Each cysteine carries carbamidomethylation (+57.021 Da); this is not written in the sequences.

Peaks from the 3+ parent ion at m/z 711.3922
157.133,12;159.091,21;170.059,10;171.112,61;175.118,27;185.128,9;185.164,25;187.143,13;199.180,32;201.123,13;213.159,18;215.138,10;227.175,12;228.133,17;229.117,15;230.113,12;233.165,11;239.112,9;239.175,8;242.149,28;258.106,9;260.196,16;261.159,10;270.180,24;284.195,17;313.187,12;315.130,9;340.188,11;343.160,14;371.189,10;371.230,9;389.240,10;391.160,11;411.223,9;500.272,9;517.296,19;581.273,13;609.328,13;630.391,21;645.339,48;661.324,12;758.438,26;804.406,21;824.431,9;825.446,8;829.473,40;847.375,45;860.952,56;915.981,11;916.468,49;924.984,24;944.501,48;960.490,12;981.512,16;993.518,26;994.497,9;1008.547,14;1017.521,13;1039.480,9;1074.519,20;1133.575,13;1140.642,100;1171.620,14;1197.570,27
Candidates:
* VAIQLNDTHPTLAIPELMR: confident
Mods: none; Chemical formula: C94H158N26O28S; Theoretical neutral mass: 2131.1460 Da; Precursor error: +4.1 ppm; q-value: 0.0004; Order taken from the database: V1-A2, N6-H9, P10-I14, P15-M18
Annotated peaks: 175.118 -> y1 | 645.339 -> y5 | 1140.642 -> y10 | 804.406 -> y14++ | 860.952 -> y15++ | 924.984 -> y16++ | 981.512 -> y17++ | 171.112 -> b2 | 284.195 -> b3 | 915.981 -> y16-H2O++ | 916.468 -> y16-NH3++ | 313.187 -> internal-AIQ | 340.188 -> internal-IPE | 343.160 -> internal-LND | 411.223 -> internal-AIPE

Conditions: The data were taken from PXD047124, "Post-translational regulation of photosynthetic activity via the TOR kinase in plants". Sample origin: Nicotiana benthamiana. Sample conditions: material: leaf; treatment: biotin labelling; time: 30 min; extract: streptavidin enrichment of biotinylated proteins. Digested with trypsin. Spectra were recorded on Q Exactive using HCD fragmentation.